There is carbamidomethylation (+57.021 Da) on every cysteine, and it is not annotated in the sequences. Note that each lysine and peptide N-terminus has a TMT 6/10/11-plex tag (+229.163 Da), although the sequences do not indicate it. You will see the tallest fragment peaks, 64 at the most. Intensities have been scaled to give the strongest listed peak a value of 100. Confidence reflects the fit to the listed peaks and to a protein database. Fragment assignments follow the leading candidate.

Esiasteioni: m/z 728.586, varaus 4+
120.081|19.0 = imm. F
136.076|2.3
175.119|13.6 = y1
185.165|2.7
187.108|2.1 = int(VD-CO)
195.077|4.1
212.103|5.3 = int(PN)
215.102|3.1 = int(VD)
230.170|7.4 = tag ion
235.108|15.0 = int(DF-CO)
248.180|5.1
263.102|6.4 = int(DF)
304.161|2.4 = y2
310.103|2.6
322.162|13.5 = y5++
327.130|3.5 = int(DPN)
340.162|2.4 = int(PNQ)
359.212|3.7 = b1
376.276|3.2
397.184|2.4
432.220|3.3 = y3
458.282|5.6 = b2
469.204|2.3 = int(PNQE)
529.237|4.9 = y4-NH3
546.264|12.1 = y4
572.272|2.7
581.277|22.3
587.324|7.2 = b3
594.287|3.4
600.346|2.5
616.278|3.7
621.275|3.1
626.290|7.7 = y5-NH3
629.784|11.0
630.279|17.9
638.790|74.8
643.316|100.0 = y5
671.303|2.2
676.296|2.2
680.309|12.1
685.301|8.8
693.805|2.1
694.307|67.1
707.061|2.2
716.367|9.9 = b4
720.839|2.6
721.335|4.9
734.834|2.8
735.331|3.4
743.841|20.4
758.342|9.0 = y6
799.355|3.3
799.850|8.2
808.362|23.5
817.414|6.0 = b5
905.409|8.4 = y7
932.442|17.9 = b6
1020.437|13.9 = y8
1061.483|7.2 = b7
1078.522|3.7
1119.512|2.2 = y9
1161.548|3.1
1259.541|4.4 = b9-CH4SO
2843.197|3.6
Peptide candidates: {"EVEETDEM[Oxidation]DQVELVDFDPNQER": "90%"}
Molecular formula: C118[13C]4H188N29[15N]O50S
Calculated mass: 2910.2916 Da
Intensity explained: 48%
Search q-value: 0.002
Organism: Homo sapiens
Observed mass: 2910.315 Da
Order taken from the database: M8-L13

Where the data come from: Sample origin: Homo sapiens. Recorded for this sample: material: lung tissue; clinical group: never-smoker lung adenocarcinoma without EGFR or ALK alteration; extract: tryptic peptides, high-pH reversed-phase fraction, global proteome; fraction: 15. The sample was digested using trypsin. Instrument: Q Exactive (fragmentation by HCD).